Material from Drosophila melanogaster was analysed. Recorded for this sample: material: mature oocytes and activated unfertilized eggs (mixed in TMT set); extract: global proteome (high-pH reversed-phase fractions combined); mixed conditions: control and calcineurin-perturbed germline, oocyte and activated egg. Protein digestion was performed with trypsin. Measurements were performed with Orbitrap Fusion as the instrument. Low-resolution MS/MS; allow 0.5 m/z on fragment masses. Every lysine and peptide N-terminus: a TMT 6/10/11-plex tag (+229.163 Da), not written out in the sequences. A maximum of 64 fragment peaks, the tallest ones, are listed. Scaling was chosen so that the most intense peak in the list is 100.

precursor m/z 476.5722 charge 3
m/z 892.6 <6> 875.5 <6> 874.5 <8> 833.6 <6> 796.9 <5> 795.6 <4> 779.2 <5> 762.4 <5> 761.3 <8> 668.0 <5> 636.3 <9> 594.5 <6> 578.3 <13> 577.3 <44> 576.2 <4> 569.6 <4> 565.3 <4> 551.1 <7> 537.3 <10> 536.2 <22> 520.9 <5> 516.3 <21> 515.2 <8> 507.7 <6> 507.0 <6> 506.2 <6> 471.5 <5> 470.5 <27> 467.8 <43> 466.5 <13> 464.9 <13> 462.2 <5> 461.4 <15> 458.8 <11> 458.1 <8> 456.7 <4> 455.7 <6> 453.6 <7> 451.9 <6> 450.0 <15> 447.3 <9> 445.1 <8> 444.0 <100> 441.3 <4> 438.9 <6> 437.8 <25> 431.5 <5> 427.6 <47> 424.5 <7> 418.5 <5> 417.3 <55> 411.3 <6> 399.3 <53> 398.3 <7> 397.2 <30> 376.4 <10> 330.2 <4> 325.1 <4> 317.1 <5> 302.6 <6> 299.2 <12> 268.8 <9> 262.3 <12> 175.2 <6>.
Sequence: S[+79.9663]PTPSIHHSR
Estimated confidence: good, 95%
Mods: phosphorylation on S1; Chemical formula: C55[13C]4H96N18[15N]O20P; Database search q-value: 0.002; Measured neutral mass: 1426.695 Da; Order taken from the database: P4-I6
Peak identities: {"175.2": "y1", "262.3": "y2", "268.8": "y4++", "397.2": "b1", "398.3": "b1 isotope", "399.3": "y3", "417.3": "y7++", "437.8": "b6-H2O++", "444.0": "prec-H3PO4+++", "458.8": "y8-H2O++", "466.5": "b7-H3PO4++", "467.8": "y8++", "515.2": "b7++", "516.3": "y9++", "536.2": "y4", "537.3": "y4 isotope", "577.3": "b3-H2O", "578.3": "b3-H2O isotope", "594.5": "b4-H3PO4", "833.6": "y7", "874.5": "b6-H2O", "892.6": "b6"}